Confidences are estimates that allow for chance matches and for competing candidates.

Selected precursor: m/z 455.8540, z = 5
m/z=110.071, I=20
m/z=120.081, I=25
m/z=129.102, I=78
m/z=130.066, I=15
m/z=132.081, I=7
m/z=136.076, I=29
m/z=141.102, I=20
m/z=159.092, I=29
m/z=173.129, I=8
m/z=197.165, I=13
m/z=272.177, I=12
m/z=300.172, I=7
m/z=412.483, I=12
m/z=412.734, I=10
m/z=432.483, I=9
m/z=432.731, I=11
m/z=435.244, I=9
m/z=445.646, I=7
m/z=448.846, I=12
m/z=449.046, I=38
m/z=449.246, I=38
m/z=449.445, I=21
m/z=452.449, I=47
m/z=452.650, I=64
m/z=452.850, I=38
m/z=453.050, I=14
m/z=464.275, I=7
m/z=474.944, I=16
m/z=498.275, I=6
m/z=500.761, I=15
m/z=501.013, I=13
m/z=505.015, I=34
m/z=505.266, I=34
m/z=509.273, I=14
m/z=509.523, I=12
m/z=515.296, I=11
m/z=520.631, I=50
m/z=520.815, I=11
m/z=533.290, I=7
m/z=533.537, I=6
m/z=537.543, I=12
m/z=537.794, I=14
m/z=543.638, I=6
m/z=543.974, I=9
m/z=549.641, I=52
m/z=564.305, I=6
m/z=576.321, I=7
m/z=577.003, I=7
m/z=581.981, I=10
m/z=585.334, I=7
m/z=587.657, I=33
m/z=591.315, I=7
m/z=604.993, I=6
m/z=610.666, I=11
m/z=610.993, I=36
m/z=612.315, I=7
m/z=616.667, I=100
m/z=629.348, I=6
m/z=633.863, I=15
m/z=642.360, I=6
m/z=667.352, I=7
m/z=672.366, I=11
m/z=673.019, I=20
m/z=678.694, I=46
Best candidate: KLWSNSHRPELVRPALERS (prob. 0.99)
Theoretical neutral mass: 2274.2345 Da
Species: Homo sapiens
Order not fixed by the main ion series: K1-L2, V12-R13, P14-S19
Fragment annotation:
| m/z | ion |
|---|---|
| 616.667 | y16+++ |
| 452.650 | precursor-NH3^5 iso1 |
| 549.641 | y14+++ |
| 520.631 | y13+++ |
| 452.449 | precursor-NH3^5 |
| 678.694 | y17+++ |
| 452.850 | precursor-NH3^5 iso2 |
| 505.266 | b8++ |
| 587.657 | y15+++ |
| 159.092 | immonium W |
| 110.071 | immonium H |
| 474.944 | y12+++ |
| 633.863 | y11++ |
| 453.050 | precursor-NH3^5 iso3 |
| 272.177 | internal-LW-CO |
| 672.366 | y6 |
| 515.296 | b4 |
| 520.815 | y9++ |
| 300.172 | internal-LW |
| 464.275 | y8++ |
| 585.334 | y10++ |
| 612.315 | b5-NH3 |
| 629.348 | b5 |
| 498.275 | b4-NH3 |

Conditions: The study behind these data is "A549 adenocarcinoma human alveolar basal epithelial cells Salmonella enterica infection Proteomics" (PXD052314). Species listed for the study: Escherichia coli and Homo sapiens. A549 cells infected with Salmonella enterica; MAPP proteasome-peptide isolation, proteasome pull-down and whole-cell extract; trypsin digestion for shotgun; label-free LC-MS/MS on Orbitrap Exploris 480. Sample conditions: strain: A549; material: cells. The workflow contained no protease digestion step. Setup: Orbitrap Exploris 480, HCD.